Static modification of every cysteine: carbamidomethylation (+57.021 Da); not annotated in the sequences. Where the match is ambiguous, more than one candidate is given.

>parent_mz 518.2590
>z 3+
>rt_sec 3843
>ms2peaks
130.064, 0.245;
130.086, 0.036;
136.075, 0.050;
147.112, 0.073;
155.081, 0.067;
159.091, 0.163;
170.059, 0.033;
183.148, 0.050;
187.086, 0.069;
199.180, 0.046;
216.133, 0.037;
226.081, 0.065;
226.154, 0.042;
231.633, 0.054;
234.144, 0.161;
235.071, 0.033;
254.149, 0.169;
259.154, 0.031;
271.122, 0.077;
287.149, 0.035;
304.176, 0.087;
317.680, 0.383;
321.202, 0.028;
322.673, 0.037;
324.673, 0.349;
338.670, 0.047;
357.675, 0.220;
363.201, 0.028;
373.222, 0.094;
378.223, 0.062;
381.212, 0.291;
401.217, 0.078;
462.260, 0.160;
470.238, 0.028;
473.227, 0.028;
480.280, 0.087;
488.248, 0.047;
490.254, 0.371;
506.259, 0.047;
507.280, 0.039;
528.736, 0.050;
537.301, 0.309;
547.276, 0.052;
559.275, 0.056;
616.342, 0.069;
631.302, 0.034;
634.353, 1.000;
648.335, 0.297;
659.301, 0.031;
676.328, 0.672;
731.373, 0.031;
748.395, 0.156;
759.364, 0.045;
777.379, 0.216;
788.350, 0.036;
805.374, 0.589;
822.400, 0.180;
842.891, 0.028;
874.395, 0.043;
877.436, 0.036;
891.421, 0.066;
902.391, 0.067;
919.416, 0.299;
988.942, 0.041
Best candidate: RFWWENPGVFSK
Estimated confidence: 99%
Modifications: none
Calculated monoisotopic mass: 1551.7623 Da
Precursor error: -4.6 ppm
Intensity explained: 74%
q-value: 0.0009
Taxon: Mus musculus
Precursor neutral mass: 1551.755 Da
Specificity: one end was not made by the enzyme
Identified fragments:
147.11	y1
234.14	y2
381.21	y3
480.28	y4
537.30	y5
634.35	y6
317.68	y6 2+
748.40	y7
877.44	y8
304.18	b2
490.25	b3
676.33	b4
338.67	b4 2+
805.37	b5
919.42	b6
130.09	y1-NH3
216.13	y2-H2O
363.20	y3-H2O
616.34	y6-H2O
731.37	y7-NH3
287.15	b2-NH3
473.23	b3-NH3
659.30	b4-NH3
788.35	b5-NH3
902.39	b6-NH3
528.74	b8-NH3 2+
462.26	a3
648.34	a4
777.38	a5
891.42	a6
155.08	PG internal
254.15	PGV internal
401.22	PGVF internal
488.25	PGVFS internal
159.09	Imm-W

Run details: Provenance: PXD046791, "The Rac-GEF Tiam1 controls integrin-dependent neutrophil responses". Species: Mus musculus. The study asks how the Rac-GEF Tiam1 controls neutrophil adhesion, migration and effector responses. Proteins binding nucleotide-free GST-Rac1-G15A were pulled down from fMLP-stimulated wild type and Tiam1 knockout mouse neutrophils and identified by mass spectrometry. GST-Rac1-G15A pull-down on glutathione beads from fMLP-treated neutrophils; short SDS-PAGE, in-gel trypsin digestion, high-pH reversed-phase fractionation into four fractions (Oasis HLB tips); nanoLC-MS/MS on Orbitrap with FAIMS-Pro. Experimental condition: material: neutrophils; treatment: fMLP; bait GST-Rac1-G15A; extract: GST-Rac1-G15A pull-down, high-pH reversed-phase fractions. Proteolysis: trypsin. The instrument was Orbitrap Fusion Lumos, and the fragmentation method was HCD.